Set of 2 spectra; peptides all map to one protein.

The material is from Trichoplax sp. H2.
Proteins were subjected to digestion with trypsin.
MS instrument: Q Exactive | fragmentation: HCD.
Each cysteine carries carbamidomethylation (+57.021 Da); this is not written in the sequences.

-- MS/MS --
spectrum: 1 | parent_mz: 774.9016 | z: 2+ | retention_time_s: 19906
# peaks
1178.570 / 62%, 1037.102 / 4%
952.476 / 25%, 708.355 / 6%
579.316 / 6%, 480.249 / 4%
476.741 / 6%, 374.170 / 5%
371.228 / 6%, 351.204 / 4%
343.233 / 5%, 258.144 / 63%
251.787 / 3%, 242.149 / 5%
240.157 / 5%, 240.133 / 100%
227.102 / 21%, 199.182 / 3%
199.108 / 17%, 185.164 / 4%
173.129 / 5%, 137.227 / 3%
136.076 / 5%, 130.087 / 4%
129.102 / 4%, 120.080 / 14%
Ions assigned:
m/z 351.20: y3 +FGK
m/z 480.25: y4 +E
m/z 579.32: y5 +V
m/z 708.36: y6 +E
m/z 952.48: y8 +PF
m/z 476.74: y8^2
m/z 1178.57: y10 +PE
m/z 258.14: b3 +GSI
m/z 371.23: b4 +L
m/z 129.10: y1-H2O
m/z 130.09: y1-NH3
m/z 240.13: b3-H2O
m/z 343.23: a4
m/z 199.11: internal PE-CO
m/z 227.10: internal PE
m/z 374.17: internal EPF
m/z 120.08: imm. F
Peptide matches:
#1 GSILPEPFEVEFGK (confidence 99%)

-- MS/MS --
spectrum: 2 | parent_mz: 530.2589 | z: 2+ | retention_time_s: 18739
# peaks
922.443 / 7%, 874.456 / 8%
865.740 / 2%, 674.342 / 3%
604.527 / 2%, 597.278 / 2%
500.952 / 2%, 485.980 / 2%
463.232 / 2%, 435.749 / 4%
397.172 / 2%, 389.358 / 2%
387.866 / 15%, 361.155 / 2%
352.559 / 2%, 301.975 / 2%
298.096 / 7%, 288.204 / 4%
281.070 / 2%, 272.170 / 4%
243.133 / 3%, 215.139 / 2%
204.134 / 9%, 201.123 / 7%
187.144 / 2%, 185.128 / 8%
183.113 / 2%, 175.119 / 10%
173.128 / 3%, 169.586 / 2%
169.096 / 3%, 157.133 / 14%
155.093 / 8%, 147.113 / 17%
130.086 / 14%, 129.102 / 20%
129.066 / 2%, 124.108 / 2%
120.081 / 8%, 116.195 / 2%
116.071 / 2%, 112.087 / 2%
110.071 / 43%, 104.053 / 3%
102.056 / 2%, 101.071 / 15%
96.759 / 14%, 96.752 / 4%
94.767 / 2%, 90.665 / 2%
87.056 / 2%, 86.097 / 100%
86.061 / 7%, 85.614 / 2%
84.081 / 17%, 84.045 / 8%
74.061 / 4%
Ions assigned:
m/z 147.11: y1 +K
m/z 204.13: y2 +G
m/z 463.23: y4 +MQ
m/z 922.44: y8
m/z 298.10: b2 +HC
m/z 597.28: b5 +VTV
m/z 129.10: y1-H2O
m/z 130.09: y1-NH3
m/z 361.16: internal CVT
m/z 74.06: imm. T
m/z 84.05: imm. Q-NH3
m/z 84.08: imm. K-NH3
m/z 101.07: imm. Q
m/z 104.05: imm. M
m/z 110.07: imm. H
Peptide matches:
#1 HCVTVMQGK (confidence 99%)

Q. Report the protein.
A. Lethal giant larvae homologue 2 domain-containing protein (TRIADDRAFT_31093, B3S8G3, Trichoplax adhaerens).

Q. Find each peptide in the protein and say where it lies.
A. HCVTVMQGK (276-284), GSILPEPFEVEFGK (730-743).

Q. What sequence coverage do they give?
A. Coverage 3% (23/900 residues).